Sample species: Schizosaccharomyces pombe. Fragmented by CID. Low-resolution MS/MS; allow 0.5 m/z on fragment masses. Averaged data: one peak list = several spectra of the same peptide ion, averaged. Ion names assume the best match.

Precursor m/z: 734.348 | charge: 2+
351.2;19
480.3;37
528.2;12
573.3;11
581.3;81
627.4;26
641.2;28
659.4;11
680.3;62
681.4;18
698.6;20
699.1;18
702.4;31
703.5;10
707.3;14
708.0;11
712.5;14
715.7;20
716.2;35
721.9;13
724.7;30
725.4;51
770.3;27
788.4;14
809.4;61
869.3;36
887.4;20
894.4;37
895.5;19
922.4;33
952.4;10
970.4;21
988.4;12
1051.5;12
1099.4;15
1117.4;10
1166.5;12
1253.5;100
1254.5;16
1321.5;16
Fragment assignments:
y3	351.2
y4	480.3
b5-H2O	528.2
y5	581.3
y11^2+	627.4
b6-H2O	641.2
b6	659.4
y6	680.3
y6 13C	681.4
precursor-H2O^2+	725.4
b7-H2O	770.3
b7	788.4
y7	809.4
b8-H2O	869.3
b8	887.4
y8	922.4
b9-H2O	970.4
b9	988.4
y9	1051.5
b10-H2O	1099.4
b10	1117.4
y10	1166.5
y11	1253.5
y11 13C	1254.5
b12	1321.5
Peptide call: TISDELEVTEGM[+15.9949]K
Estimated confidence: 99%
Alternative assignments: none found
Elemental formula: C60H102N14O26S
Calculated mass: 1466.6810 Da
Cleavages seen: 10 of 12
Protein: Heat shock protein 60, mitochondrial (hsp60, Q09864)
Location: 213-225
Organism: Schizosaccharomyces pombe
Order not shown by the fragments: T1-I2, G11-M12